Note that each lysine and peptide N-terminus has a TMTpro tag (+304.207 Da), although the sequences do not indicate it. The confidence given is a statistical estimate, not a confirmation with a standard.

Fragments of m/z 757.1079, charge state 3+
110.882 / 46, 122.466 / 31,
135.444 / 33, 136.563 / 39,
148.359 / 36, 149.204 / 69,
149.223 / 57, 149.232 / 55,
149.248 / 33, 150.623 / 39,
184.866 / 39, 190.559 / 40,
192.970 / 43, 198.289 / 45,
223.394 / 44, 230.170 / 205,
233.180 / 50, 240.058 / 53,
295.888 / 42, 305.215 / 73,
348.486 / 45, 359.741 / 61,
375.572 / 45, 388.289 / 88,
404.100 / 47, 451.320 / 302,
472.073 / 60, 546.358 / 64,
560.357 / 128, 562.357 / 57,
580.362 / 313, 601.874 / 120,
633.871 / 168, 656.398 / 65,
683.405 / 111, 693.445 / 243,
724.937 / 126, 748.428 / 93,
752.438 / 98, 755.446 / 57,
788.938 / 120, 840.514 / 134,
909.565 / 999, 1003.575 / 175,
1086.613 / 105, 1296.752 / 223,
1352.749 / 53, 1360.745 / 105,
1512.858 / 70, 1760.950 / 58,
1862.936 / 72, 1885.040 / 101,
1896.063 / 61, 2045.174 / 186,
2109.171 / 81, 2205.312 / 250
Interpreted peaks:
  451.320 y1
  580.362 y2
  693.445 y3
  840.514 y4
  1003.575 y5
  1360.745 y8
  909.565 b3
  560.357 b5^2
  633.871 b6^2
  788.938 b8^2
  562.357 y2-18
  1086.613 y6-64
  1296.752 y8-64
  305.215 tag ion
Ranking:
1) GKDPLM[Oxidation]YFIEK: high
Modified residues: oxidation on M6 | Elemental formula: C87[13C]21H172N16[15N]6O27S | Precursor mass error: +0.4 ppm | Matched intensity: 51% | Bonds covered: 7 of 10 | Organism: Mus musculus | Order not fixed by the main ion series: G1-D3, P4-L5

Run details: In terms of species, the sample is from Mus musculus. Sample conditions: strain: C57BL/6J; genotype: wild type; mixed in run: ages 6, 15, 24 and 30 months. Protease: trypsin. These spectra were measured on Orbitrap Fusion Lumos.